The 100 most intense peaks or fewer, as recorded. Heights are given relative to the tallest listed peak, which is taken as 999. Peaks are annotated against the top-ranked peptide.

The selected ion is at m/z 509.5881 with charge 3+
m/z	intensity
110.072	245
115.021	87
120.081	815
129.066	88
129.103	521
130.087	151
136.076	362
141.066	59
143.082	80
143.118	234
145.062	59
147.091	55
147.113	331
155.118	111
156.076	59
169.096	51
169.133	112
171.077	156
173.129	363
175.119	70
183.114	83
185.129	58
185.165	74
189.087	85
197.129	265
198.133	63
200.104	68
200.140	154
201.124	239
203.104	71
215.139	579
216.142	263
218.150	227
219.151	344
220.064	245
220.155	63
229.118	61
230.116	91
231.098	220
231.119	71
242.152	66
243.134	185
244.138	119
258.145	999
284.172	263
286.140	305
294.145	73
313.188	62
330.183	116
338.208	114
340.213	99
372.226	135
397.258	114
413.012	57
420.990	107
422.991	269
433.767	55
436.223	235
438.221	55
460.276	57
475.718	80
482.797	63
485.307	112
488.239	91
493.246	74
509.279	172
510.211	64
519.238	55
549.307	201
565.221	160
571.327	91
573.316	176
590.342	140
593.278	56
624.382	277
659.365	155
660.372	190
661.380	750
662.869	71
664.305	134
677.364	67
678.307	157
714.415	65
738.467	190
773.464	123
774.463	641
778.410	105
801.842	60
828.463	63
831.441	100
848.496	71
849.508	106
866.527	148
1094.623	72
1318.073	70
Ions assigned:
  147.113 y1
  294.145 y2
  436.223 y4
  549.307 y5
  677.364 y6
  778.410 y7
  129.066 b1
  565.221 b5
  678.307 b6
  129.103 y1-H2O
  130.087 y1-NH3
  372.226 y4-CH4SO
  485.307 y5-CH4SO
  714.415 y7-CH4SO
  831.441 y8-H2O
  136.076 Imm-Y
Peptide: (+57.02)-ASEYGLATQIAAM(+15.99)K
Confidence: less likely, 20%
Runners-up: ASE(+57.02)YGLATQIAAM(+15.99)K (less likely, 15%)
The peaks do not settle the modification site.
Precursor neutral mass: 1525.742 Da

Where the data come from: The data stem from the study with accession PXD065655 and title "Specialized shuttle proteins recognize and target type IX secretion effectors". Biological source: Flavobacterium johnsoniae. Experimental condition: strain: CJ1827 (streptomycin-resistant derivative of ATCC 17061); material: cell lysate; medium: Casitone Yeast Extract (CYE); extract: anti-GFP co-immunoprecipitation after DSSO cross-linking. Peptides were produced with trypsin as the protease. What were the spectra measured on? Q Exactive Plus. Multiply charged fragments may be listed at their singly charged m/z, since the data were charge-deconvoluted.